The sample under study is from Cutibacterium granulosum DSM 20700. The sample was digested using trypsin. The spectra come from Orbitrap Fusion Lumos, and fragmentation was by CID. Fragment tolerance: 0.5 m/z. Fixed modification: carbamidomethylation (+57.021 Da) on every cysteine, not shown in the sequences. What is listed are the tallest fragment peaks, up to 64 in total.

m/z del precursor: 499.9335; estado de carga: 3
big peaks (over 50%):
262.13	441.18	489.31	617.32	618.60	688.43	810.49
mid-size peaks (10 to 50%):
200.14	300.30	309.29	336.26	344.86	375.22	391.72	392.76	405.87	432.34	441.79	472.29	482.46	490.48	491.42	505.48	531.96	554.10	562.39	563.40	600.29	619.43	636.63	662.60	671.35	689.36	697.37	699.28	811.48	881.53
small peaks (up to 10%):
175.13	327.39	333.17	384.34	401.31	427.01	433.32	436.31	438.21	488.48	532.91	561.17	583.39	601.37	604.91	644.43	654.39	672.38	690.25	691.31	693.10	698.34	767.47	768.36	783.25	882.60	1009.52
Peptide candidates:
* DFHPSLIAQNLSR (0.99)
Error: +3.4 ppm
Intensity explained: 72%
Measured neutral mass: 1496.779 Da
Assigned peaks: 175.13 is y1, 262.13 is y2, 309.29 is y5^2, 344.86 is y6^2, 375.22 is y3, 401.31 is y7^2, 405.87 is b7^2, 432.34 is b8-H2O^2, 441.18 is b8^2, 472.29 is y4-NH3, 489.31 is y4, 490.48 is y4 M+1, 505.48 is b9^2, 562.39 is b10^2, 600.29 is y5-NH3, 601.37 is y5-NH3 M+1, 617.32 is y5, 618.60 is y11^2, 662.60 is b12^2, 671.35 is y6-NH3, 672.38 is y6-NH3 M+1, 688.43 is y6, 689.36 is y6 M+1, 697.37 is b6, 698.34 is b6 M+1, 810.49 is b7, 811.48 is b7 M+1, 881.53 is b8, 882.60 is b8 M+1, 1009.52 is b9